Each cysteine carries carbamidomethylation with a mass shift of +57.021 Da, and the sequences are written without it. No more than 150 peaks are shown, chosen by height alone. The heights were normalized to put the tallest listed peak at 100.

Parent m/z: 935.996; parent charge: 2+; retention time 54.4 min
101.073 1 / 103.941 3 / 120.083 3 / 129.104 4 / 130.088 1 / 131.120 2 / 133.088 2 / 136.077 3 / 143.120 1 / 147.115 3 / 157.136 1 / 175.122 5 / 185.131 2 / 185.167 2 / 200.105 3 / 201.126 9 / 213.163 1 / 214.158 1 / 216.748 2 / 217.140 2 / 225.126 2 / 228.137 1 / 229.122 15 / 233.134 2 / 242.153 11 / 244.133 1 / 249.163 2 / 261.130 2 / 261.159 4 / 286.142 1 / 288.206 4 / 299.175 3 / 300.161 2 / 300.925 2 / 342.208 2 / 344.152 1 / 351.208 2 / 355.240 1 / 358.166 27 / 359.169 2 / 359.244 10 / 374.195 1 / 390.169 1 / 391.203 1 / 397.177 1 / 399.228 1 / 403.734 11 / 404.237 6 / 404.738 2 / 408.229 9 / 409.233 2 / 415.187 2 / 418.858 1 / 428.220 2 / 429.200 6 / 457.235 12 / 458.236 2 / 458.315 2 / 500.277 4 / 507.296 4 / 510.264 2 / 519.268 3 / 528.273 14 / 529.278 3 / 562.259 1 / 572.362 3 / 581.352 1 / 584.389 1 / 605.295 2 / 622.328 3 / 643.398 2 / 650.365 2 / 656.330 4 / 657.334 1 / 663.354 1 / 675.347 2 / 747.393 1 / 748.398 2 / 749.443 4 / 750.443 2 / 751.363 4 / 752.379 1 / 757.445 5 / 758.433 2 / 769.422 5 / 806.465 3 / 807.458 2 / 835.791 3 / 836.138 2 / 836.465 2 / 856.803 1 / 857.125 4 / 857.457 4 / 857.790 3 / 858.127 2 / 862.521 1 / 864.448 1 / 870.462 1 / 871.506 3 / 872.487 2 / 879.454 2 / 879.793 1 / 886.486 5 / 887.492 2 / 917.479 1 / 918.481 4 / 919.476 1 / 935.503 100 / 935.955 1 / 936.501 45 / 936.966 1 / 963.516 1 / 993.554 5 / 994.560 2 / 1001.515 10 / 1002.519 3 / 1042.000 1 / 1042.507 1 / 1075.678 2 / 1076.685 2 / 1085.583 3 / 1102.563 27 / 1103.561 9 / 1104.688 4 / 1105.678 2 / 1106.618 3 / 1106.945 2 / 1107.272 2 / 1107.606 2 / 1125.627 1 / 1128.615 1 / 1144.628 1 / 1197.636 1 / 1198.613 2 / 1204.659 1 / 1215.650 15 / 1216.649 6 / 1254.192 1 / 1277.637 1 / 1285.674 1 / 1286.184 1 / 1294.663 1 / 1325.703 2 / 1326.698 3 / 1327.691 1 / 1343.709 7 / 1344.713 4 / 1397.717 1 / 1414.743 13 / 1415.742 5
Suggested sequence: DLEVAQLTDENANVALR, probability 0.99
Molecular formula: C78H131N23O30
Monoisotopic mass: 1869.9432 Da
Matched peaks:
101.07: imm. Q
157.14: internal-AL-CO
175.12: y1
185.13: internal-AL
200.11: internal-AQ
201.13: a2
214.16: internal-QL-CO
229.12: b2
242.15: internal-QL
288.21: y2
299.18: internal-VAQ
300.16: internal-EVA
342.21: internal-LEV
358.17: b3
359.17: b3 isotope
359.24: y3
428.22: internal-EVAQ
457.24: b4
458.24: b4 isotope
458.32: y4
500.28: a5
510.26: b5-H2O
528.27: b5
529.28: b5 isotope
572.36: y5
643.40: y6
656.33: b6
657.33: b6 isotope
663.35: y12-H2O++
757.45: y7
769.42: b7
870.46: b8
886.49: y8
887.49: y8 isotope
1001.52: y9
1002.52: y9 isotope
1102.56: y10
1103.56: y10 isotope
1197.64: y11-H2O
1198.61: y11-NH3
1215.65: y11
1216.65: y11 isotope
1325.70: y12-H2O
1343.71: y12
1344.71: y12 isotope
1397.72: y13-NH3
1414.74: y13
1415.74: y13 isotope
Another precursor seems to contribute: MLGEYNAEVIMTPMGSK (2+), giving y1 147.12, y5 519.27, y7 751.36, y8 864.45, y9 963.52, y12 1277.64

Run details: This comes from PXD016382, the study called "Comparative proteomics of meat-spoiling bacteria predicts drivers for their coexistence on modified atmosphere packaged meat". The protease used was trypsin. Acquired on Q Exactive HF-X with HCD.